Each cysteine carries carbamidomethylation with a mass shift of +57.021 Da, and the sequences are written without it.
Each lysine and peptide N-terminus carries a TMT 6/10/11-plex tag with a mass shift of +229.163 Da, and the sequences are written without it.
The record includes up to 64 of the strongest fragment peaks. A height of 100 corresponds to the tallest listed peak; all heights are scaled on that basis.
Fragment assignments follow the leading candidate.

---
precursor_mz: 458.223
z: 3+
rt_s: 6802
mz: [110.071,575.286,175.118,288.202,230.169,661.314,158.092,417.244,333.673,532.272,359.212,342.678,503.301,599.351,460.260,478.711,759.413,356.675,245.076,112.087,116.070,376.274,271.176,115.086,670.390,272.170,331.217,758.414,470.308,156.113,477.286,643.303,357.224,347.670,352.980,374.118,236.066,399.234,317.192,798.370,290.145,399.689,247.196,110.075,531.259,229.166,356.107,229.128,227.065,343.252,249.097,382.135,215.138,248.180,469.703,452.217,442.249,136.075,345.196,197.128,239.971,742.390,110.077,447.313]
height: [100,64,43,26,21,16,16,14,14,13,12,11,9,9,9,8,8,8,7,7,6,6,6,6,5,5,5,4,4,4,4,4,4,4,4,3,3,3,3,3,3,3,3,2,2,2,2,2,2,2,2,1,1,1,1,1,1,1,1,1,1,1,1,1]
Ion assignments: imm H 110.07 | imm R-17 112.09 | y1-17 158.09 | y1 175.12 | internal ED-18 227.07 | whole tag 230.17 | internal ED 245.08 | y2-17 271.18 | y2 288.20 | a1 331.22 | b4-18^2 347.67 | internal EDE-18 356.11 | b4^2 356.68 | b1 359.21 | internal EDE 374.12 | internal DHE 382.14 | y3-18 399.23 | y6^2 399.69 | y3 417.24 | b2-18 442.25 | p-18^3 452.22 | b2 460.26 | b6-18^2 469.70 | b6^2 478.71 | y4 532.27 | b3 575.29 | y5-18 643.30 | y5 661.31 | y6 798.37
Plausible peptides:
#1 ETDHEDELR (near certain, 99%)
Modifications: only the fixed ones
Chemical formula: C53[13C]4H90N15[15N]O23
Monoisotopic mass: 1371.6469 Da
Share of listed intensity explained: 75%
Cleavages seen: 8 of 8
Protein: Calmodulin (P04352)
Taxon: Chlamydomonas reinhardtii
Order not fixed by the main ion series: none

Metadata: Origin (species): Chlamydomonas reinhardtii. Experimental condition: method: TMT 6-plex, Q Exactive Plus. The digestion used trypsin. Peptide fragmentation: HCD.